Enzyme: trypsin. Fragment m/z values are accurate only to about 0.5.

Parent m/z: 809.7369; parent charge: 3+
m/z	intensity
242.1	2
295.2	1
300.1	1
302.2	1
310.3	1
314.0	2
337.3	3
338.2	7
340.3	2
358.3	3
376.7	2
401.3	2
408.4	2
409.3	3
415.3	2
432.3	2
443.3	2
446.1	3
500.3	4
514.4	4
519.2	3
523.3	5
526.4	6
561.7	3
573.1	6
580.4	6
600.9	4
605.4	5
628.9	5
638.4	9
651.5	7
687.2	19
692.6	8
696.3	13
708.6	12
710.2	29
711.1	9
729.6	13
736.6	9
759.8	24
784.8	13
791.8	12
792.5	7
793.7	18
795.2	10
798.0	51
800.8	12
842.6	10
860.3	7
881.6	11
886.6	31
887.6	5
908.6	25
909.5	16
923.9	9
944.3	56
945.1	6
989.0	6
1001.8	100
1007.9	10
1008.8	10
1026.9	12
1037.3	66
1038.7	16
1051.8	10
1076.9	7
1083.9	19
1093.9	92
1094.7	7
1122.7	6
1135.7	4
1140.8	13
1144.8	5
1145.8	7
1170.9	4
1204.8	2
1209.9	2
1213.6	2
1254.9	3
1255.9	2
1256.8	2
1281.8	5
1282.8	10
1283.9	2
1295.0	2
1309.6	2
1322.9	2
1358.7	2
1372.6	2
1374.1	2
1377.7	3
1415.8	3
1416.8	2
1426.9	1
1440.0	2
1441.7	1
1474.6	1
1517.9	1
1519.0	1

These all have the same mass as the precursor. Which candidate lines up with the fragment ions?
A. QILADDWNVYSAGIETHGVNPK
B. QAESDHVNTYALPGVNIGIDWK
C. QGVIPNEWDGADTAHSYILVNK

A = QILADDWNVYSAGIETHGVNPK.

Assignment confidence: high, 99%
Matched peaks: 358.3 -> y3; 514.4 -> y5; 651.5 -> y6; 881.6 -> y8; 1051.8 -> y10; 526.4 -> y10^2+; 1122.7 -> y11; 605.4 -> y12^2+; 1372.6 -> y13; 687.2 -> y13^2+; 736.6 -> y14^2+; 793.7 -> y15^2+; 886.6 -> y16^2+; 944.3 -> y17^2+; 1001.8 -> y18^2+; 1037.3 -> y19^2+; 1093.9 -> y20^2+; 729.6 -> y20^3+; 842.6 -> b7; 337.3 -> b3-H2O; 338.2 -> b3-NH3; 409.3 -> b4-NH3; 638.4 -> b6-H2O; 1358.7 -> b12-H2O; 708.6 -> b13-H2O^2+; 1026.9 -> b19-H2O^2+ or b19-NH3^2+